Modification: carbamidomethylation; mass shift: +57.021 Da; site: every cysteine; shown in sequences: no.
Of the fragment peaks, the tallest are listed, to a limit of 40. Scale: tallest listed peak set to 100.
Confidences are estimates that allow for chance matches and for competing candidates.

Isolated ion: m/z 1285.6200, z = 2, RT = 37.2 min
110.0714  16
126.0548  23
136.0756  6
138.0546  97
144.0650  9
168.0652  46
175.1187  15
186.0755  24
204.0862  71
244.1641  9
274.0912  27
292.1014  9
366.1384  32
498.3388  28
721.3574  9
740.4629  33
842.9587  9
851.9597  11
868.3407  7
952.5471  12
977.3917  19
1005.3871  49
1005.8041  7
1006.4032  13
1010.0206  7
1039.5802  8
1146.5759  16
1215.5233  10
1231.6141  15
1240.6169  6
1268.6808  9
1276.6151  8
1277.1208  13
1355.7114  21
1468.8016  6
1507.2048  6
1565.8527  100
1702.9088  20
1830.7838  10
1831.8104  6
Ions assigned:
110.0714  Imm-H
136.0756  Imm-Y
175.1187  y1
498.3388  y4
740.4629  y6
842.9587  y15-H2O++
851.9597  y15++
868.3407  b7
952.5471  y8
977.3917  a8
1005.3871  b8
1010.0206  y18++
1039.5802  y9
1146.5759  y20++
1215.5233  b10
1268.6808  y11
1276.6151  parent-H2O++
1277.1208  parent-NH3++
1355.7114  y12
1468.8016  y13
1565.8527  y14
1702.9088  y15
1830.7838  b16
Assignment: YDCLGCVHPISTQSPDLEPILR
Confidence: very high, 99%
Runners-up: none
Chemical formula: C111H176N30O36S2 | Monoisotopic mass: 2569.2305 Da | Explained intensity: 52% | Taxon: Homo sapiens | Neutral mass: 2569.225 Da | Order taken from the database: Y1-D2, C3-L4, G5-V7, T12-Q13, P15-D16, L17-E18, P19-L21

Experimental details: Sampled organism(s): Homo sapiens. Sample conditions: material: urine; clinical group: healthy; extract: protein fraction (ultrafiltration retentate, digested); fraction: fraction 6; method: LC-MS/MS, Q Exactive. Peptides were fragmented with HCD.